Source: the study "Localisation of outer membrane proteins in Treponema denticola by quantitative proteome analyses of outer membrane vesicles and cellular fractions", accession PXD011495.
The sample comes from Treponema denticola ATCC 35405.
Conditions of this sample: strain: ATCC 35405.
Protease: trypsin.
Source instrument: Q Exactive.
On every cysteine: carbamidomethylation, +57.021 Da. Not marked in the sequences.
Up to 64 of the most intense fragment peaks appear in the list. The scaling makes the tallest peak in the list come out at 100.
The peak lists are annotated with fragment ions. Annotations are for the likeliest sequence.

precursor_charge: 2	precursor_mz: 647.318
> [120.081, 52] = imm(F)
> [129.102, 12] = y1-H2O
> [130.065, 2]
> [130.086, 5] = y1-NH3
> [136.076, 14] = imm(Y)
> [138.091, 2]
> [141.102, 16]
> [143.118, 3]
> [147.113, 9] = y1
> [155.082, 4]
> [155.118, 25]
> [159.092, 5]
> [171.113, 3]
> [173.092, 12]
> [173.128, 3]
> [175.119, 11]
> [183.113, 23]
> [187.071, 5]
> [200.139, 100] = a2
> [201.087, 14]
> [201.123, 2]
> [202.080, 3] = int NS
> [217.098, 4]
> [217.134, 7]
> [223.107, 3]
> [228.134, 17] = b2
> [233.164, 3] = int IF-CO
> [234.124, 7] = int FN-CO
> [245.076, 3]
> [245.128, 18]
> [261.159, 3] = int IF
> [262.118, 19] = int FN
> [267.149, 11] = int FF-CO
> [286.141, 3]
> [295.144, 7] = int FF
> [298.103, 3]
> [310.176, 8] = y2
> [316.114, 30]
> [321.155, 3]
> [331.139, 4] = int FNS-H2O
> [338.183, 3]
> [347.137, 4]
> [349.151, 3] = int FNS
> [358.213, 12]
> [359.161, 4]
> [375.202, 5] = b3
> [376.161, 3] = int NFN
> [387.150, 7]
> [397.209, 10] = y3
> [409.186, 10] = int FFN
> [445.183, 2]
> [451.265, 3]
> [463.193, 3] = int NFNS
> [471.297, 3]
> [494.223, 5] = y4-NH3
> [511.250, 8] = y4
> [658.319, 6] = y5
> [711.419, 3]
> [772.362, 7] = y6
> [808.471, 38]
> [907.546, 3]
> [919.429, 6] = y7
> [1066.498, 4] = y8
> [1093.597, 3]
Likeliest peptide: NIFFNFNSYK
Probability: 0.99
PTMs: none
Molecular formula: C63H84N14O16
Calculated mass: 1292.6190 Da
Cleavages seen: 8 of 9
Neutral mass: 1292.621 Da
Order not fixed by the main ion series: N1-I2